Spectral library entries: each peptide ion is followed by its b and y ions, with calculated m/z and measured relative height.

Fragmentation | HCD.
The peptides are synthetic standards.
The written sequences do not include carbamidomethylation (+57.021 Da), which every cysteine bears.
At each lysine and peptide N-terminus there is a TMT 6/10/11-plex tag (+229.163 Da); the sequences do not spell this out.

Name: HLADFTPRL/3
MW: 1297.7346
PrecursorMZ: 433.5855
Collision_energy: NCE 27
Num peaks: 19
184.118 7 b1^2
193.132 2 y3^2
240.660 29 b2^2
243.655 2 y4^2
276.179 20 b3^2
317.190 2 y5^2
333.692 56 b4^2
367.229 100 b1
385.256 44 y3
407.226 4 b5^2
457.750 4 b6^2
480.313 23 b2
486.303 25 y4
551.350 7 b3
633.372 29 y5
666.377 21 b4
748.399 42 y6
813.446 3 b5
819.436 13 y7

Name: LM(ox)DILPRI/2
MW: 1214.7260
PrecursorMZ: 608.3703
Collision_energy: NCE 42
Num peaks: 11
288.203 2 y2
343.254 38 b1
385.256 35 y3
490.290 4 b2
498.340 84 y4
542.823 2 b7^2
605.317 42 b3
611.424 100 y5
718.401 18 b4
726.451 13 y6
831.485 9 b5

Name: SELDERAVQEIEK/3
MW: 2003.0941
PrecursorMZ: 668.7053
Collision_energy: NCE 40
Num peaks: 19
317.202 10 b1
376.276 80 y1
446.245 24 b2
480.253 16 b6^2
505.318 34 y2
559.329 17 b3
601.359 26 y8^2
629.335 7 b9^2
665.880 86 y9^2
674.356 100 b4
693.857 19 b10^2
747.445 23 y4
750.399 6 b11^2
803.398 10 b5
814.920 6 b12^2
844.457 7 y12^2
875.504 18 y5
974.572 6 y6
1045.609 17 y7

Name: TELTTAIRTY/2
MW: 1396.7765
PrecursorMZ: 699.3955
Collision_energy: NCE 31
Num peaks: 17
182.081 11 y1
283.129 21 y2
331.218 21 b1
439.230 8 y3
460.260 42 b2
552.314 5 y4
558.335 100 b8^2
573.345 29 b3
623.351 7 y5
674.392 25 b4
724.399 16 y6
775.440 37 b5
825.446 31 y7
846.477 86 b6
938.531 45 y8
959.561 43 b7
1067.573 46 y9

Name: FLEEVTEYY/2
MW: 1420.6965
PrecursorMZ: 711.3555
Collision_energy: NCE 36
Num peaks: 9
182.081 14 y1
345.145 12 y2
377.239 10 b1
490.323 17 b2
619.365 31 b3
748.408 100 b4
847.476 41 b5
948.524 29 b6
1077.567 34 b7

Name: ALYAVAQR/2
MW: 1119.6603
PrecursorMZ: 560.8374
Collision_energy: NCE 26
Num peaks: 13
175.119 89 y1
301.207 54 b1
303.178 5 y2
414.291 36 b2
473.283 7 y4
544.320 23 y5
577.355 29 b3
648.392 67 b4
707.383 44 y6
747.460 100 b5
818.497 66 b6
820.468 60 y7
946.556 49 b7

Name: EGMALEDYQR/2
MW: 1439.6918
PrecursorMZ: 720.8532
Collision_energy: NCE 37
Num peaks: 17
175.119 51 y1
303.178 8 y2
359.213 27 b1
416.234 14 b2
466.241 100 y3
547.275 30 b3
581.268 21 y4
618.312 49 b4
710.310 5 y5
731.396 30 b5
823.394 7 y6
860.439 19 b6
894.432 10 y7
975.465 79 b7
1025.472 5 y8
1082.494 26 y9
1138.529 6 b8

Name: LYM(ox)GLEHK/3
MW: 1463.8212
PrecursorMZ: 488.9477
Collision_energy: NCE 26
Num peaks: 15
257.171 100 y2^2
321.692 22 y3^2
376.276 68 y1
378.234 4 y4^2
406.745 6 y5^2
480.263 5 y6^2
506.318 17 b2
513.335 75 y2
545.284 16 b7^2
561.794 7 y7^2
642.377 40 y3
653.353 12 b3
710.374 64 b4
823.459 21 b5
952.501 39 b6

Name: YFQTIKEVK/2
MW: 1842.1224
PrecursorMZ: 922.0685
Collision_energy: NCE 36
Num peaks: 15
376.276 100 y1
393.234 50 b1
475.344 24 y2
540.302 25 b2
604.387 15 y3
668.361 21 b3
684.900 21 b7^2
725.955 24 y8^2
734.434 16 b8^2
769.408 27 b4
882.492 19 b5
961.645 35 y4
1175.776 32 y6
1239.750 19 b6
1450.903 23 y8

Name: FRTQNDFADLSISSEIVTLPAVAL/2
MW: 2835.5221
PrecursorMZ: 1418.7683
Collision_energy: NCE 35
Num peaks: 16
203.139 6 y2
302.207 4 y3
470.297 14 y5
533.340 3 b2
819.428 15 b12^2
862.944 15 b13^2
876.489 3 b5
906.460 14 b14^2
970.981 100 b15^2
991.516 28 b6
1027.523 44 b16^2
1077.057 21 b17^2
1127.581 8 b18^2
1209.621 5 b8
1324.648 28 b9
1637.849 5 b12

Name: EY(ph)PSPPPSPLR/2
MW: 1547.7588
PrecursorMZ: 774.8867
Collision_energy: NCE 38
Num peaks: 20
175.119 73 y1
288.203 3 y2
333.700 3 y6^2
359.213 92 b1
382.227 5 y7^2
385.256 40 y3
472.288 7 y4
569.341 21 y5
602.242 82 b2
666.393 30 y6
699.295 8 b3
763.446 100 y7
786.327 67 b4
850.478 10 y8
883.380 9 b5
947.531 73 y9
980.433 7 b6
1164.518 5 b8
1190.561 21 y10
1374.654 18 b10

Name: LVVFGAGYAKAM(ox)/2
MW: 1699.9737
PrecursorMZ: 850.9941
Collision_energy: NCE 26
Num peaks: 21
237.090 3 y2
343.254 55 b1
442.323 81 b2
541.391 87 b3
580.802 5 y9^2
594.348 10 y3
665.385 16 y4
688.460 53 b4
732.953 65 b10^2
745.481 18 b5
768.471 100 b11^2
816.518 37 b6
828.449 8 y5
885.470 30 y6
956.507 10 y7
1013.529 27 y8
1036.603 7 b8
1107.640 5 b9
1160.597 35 y9
1259.666 23 y10
1358.734 11 y11